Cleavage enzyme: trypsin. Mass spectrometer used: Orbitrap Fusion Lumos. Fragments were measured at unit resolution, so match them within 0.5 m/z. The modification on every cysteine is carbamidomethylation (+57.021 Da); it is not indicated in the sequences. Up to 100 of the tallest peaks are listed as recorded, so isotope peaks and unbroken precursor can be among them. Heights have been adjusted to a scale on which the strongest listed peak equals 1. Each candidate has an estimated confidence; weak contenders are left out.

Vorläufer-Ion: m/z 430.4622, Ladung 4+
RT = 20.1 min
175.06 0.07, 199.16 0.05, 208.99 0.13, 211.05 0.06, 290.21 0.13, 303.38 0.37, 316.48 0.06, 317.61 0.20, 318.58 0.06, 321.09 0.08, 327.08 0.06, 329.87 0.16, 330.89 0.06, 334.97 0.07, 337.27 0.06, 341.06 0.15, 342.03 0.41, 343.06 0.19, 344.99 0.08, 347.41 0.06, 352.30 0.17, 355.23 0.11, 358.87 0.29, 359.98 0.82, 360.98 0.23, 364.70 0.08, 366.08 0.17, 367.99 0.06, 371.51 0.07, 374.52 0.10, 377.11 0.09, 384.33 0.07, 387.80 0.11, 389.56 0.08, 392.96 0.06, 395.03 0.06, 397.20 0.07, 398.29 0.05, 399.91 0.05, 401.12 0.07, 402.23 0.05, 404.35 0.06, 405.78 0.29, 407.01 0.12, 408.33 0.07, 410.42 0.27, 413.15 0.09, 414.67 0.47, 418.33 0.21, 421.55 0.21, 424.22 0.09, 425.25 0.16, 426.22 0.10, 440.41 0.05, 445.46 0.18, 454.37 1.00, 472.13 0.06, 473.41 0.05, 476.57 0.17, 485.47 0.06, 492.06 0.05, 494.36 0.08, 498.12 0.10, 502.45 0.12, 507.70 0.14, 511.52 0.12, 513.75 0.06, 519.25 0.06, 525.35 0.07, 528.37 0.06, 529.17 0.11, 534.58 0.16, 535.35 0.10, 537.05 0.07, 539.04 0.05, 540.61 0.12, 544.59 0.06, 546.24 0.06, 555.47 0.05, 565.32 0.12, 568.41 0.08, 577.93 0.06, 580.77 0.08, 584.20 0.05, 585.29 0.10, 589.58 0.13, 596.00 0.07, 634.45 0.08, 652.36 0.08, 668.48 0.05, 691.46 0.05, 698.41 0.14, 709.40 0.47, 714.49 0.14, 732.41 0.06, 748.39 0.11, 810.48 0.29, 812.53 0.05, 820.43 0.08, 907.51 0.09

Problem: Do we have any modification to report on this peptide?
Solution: Yes, record oxidation on M6.

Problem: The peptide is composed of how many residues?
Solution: 15 residues long.

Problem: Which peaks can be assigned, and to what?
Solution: 175.06 (y1), 290.21 (y2), 303.38 (y8+++), 337.27 (a3), 405.78 (y7++), 418.33 (y3), 454.37 (y8++), 494.36 (b4), 511.52 (y9++), 534.58 (b10++), 565.32 (y4), 577.93 (b11++), 652.36 (y5), 698.41 (b6), 709.40 (y6), 810.48 (y7 or y14++), 812.53 (b7), 907.51 (y8)

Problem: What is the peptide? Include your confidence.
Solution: VKHEGM(+15.99)NPTGSFKDR
Probability correct: 99%

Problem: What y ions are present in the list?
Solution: y1, y2, y3, y4, y5, y6, y7, y8 and y9.

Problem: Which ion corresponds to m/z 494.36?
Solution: Ion b4 is the peak at m/z 494.36: the first 4 residues (VKHE), charge 1+.

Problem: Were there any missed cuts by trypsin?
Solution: 2 skipped, after K2 and K13.

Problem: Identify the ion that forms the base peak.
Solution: mz=454.37; ion=y8++; description=the last 8 residues (PTGSFKDR), charge 2+